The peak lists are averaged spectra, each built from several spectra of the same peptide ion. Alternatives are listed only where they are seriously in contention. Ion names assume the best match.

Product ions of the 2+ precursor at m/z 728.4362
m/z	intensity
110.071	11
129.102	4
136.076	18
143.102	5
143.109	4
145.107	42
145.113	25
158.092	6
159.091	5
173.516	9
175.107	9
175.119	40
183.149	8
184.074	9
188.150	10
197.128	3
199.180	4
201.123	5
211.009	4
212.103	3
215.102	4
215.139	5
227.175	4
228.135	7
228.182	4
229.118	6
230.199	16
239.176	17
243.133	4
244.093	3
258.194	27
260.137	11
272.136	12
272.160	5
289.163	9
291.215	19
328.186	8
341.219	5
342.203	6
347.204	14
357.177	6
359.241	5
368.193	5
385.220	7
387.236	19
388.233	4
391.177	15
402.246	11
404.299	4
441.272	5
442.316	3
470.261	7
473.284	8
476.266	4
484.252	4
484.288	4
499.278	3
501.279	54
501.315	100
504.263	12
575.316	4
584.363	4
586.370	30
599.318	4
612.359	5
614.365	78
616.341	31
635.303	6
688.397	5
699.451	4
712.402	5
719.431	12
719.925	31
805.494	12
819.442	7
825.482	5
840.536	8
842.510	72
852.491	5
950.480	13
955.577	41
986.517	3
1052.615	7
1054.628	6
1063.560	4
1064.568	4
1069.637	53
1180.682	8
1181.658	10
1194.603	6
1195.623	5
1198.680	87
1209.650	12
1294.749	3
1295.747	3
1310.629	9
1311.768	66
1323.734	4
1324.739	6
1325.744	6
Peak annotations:
mz,ion
175.119,y1
289.163,y2
402.246,y3
501.315,y4
616.341,y5
842.510,y7
1069.637,y9
1198.680,y10
258.194,b1
387.236,b2
501.279,b3
614.365,b4
840.536,b6
1054.628,b8
158.092,y1-NH3
272.136,y2-NH3
385.220,y3-NH3
484.288,y4-NH3
599.318,y5-NH3
712.402,y6-NH3
825.482,y7-NH3
1052.615,y9-NH3
1181.658,y10-NH3
484.252,b3-NH3
230.199,a1
359.241,a2
473.284,a3
586.370,a4
719.431,p-H2O^2+
719.925,p-NH3^2+
199.180,internal LI-CO
201.123,internal LD-CO
215.102,internal DV
227.175,internal LI
228.135,internal NL
229.118,internal LD
244.093,internal EN
328.186,internal LDV
341.219,internal NLI
342.203,internal ILD
357.177,internal ENL
441.272,internal ILDV
470.261,internal ENLI
145.107,tag ion
388.233,b2 13C
Best candidate: [+144.1021]-IENLILDVLNR (near certain)
Molecular formula: C62[13C]3H114N17[15N]O19
Monoisotopic mass: 1454.8579 Da
Intensity explained: 64%
Cleavages seen: 9 of 10
Residues the ladder does not order: none

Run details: The sample was obtained from Plasmodium falciparum. Fragmentation: HCD.